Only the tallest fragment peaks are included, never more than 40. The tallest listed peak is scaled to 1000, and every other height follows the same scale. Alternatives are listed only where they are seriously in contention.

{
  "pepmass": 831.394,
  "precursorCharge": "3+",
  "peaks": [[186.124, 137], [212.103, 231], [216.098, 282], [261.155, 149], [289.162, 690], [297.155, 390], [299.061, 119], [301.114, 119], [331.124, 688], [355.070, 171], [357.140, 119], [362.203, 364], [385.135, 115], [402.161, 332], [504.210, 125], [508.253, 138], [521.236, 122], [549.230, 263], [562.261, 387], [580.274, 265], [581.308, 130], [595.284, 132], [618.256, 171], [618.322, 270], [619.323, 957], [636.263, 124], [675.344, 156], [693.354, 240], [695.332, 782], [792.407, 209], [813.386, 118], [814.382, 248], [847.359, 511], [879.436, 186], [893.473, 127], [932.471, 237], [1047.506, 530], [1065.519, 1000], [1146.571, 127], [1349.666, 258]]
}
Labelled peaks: int(PN) = 212.10, b2+ = 216.10, y2+ = 261.16, int(PAQ) = 297.16, int(NDA) = 301.11, b3+ = 331.12, y3+ = 362.20, b4-NH3+ = 385.14, b4+ = 402.16, int(PNPAQ) = 508.25, a5+ = 521.24, b5+ = 549.23, y4-H2O+ = 562.26, y4+ = 580.27, int(PAQANV) = 581.31, b6-H2O+ = 618.26, b6+ = 636.26, y12++ = 675.34, y5+ = 693.35, b8+ = 847.36, y7+ = 893.47, y9-H2O+ = 1047.51, y9+ = 1065.52, y10-H2O+ = 1146.57, y12+ = 1349.67
Top hit: TNDAFSPNPAQANVGDTVIW[Dioxidation]TNK, fairly confident
PTMs: dioxidation on W20
Elemental formula: C107H162N30O39
Matched intensity: 62%
Cleavages seen: 13 of 22
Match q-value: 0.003
Protein: Putative Copper binding protein, plastocyanin/azurin family (NVIE_014370, A0A060HJH3)
Location: 43-65

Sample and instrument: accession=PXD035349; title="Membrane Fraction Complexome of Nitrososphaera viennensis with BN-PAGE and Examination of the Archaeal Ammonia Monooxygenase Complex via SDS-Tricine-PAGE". This sample is of Nitrososphaera viennensis EN76 origin. Sample details: strain: EN76; material: membrane fraction; medium: freshwater medium with ammonium chloride and pyruvate; setting: continuous bioreactor culture; extract: n-dodecyl-beta-D-maltoside solubilised membrane proteins, gel bands. Proteins were subjected to digestion with trypsin. The experiment used Q Exactive HF as its mass spectrometer. Fragment m/z values are singly charged equivalents where a charge could be assigned, and as recorded otherwise.